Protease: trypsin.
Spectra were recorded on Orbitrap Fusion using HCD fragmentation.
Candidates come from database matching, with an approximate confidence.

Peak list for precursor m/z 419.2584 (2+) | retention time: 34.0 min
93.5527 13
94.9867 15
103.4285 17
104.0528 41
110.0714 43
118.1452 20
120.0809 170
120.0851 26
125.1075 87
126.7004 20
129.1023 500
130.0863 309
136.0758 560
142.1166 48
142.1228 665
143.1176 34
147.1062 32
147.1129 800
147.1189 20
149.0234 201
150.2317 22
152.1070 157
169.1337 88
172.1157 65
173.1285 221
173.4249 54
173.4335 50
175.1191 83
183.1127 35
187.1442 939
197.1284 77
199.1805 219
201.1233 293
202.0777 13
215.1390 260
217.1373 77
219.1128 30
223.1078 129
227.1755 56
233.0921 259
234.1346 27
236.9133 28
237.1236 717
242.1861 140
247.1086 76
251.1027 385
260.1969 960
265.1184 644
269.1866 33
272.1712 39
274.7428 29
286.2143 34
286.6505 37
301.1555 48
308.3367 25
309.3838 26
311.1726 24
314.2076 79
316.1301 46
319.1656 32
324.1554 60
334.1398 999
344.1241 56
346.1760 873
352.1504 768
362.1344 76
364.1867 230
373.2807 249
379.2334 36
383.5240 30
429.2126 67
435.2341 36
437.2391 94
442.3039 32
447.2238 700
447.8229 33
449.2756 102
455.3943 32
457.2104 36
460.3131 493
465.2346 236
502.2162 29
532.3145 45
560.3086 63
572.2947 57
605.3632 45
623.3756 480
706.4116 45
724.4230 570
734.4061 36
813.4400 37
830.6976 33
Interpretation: ITYSLIK (confident, 98%)
PTMs: none
Molecular formula: C40H68N8O11
Monoisotopic mass: 836.5008 Da
Explained intensity: 80%
Bond coverage: 6 of 6
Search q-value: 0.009
Protein match: V-type proton ATPase catalytic subunit A (Q39442)
Location: 569-575
Protein's organism: Beta vulgaris
Measured neutral mass: 836.502 Da
Order not fixed by the main ion series: none
Marked peaks: 129.1023: y1-H2O | 130.0863: y1-NH3 | 136.0758: Imm-Y | 147.1129: y1 | 173.1285: SL-CO internal | 183.1127: SL-H2O internal | 187.1442: a2 | 197.1284: b2-H2O | 199.1805: LI-CO internal | 201.1233: SL internal | 215.1390: b2 | 223.1078: YS-CO internal | 227.1755: LI internal | 233.0921: YS-H2O internal | 237.1236: TY-CO internal | 242.1861: y2-H2O | 247.1086: TY-H2O internal | 251.1027: YS internal | 260.1969: y2 | 265.1184: TY internal | 314.2076: SLI internal | 334.1398: TYS-H2O internal | 346.1760: YSL-H2O internal | 352.1504: TYS internal | 364.1867: YSL internal | 373.2807: y3 | 437.2391: a4 | 442.3039: y4-H2O | 447.2238: b4-H2O | 460.3131: y4 | 465.2346: b4 | 560.3086: b5-H2O | 605.3632: y5-H2O | 623.3756: y5 | 706.4116: y6-H2O | 724.4230: y6